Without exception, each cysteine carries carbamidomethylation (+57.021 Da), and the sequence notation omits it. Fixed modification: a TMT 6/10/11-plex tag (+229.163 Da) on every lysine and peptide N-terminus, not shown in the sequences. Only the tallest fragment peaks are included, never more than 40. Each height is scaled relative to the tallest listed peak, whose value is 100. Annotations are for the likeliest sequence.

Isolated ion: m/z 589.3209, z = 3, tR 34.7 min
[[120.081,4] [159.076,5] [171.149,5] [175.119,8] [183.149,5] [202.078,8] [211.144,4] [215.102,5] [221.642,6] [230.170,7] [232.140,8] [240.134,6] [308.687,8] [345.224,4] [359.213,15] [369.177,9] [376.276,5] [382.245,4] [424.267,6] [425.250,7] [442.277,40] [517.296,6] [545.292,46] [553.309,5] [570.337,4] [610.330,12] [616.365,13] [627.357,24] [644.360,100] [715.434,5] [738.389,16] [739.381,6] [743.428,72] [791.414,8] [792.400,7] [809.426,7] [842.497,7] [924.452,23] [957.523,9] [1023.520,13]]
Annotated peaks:
644.36	b3
743.43	b4
545.29	b2
442.28	y4
627.36	y6
924.45	y9
738.39	y7
359.21	b1
616.37	a3
1023.52	y10
610.33	y6-NH3
957.52	b6
175.12	y1
232.14	y2
791.41	y8-H2O
809.43	y8
425.25	y4-NH3
230.17	cleaved tag
842.50	b5
792.40	y8-NH3
424.27	y4-H2O
221.64	y4(2+)
517.30	a2
183.15	internal PL-CO
553.31	y5-NH3
215.10	internal VD
715.43	a4
345.22	y3
211.14	internal PL
570.34	y5
Candidate peptides:
#1 EWVVVDAE[Dehydrated]GQPLGR (0.90)
Mods: dehydration on E8 | Theoretical neutral mass: 1764.9362 Da | Matched intensity: 89% | Bonds covered: 13 of 13 | Measured neutral mass: 1764.941 Da | Order not shown by the fragments: none

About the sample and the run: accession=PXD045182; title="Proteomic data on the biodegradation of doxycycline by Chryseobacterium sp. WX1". The sample derives from Chryseobacterium sp. P567. Experimental condition: strain: WX1; material: cells; time: 24 h; medium: doxycycline degradation medium. The digest was prepared with trypsin. The spectra come from Orbitrap Exploris 480, and fragmentation was by HCD.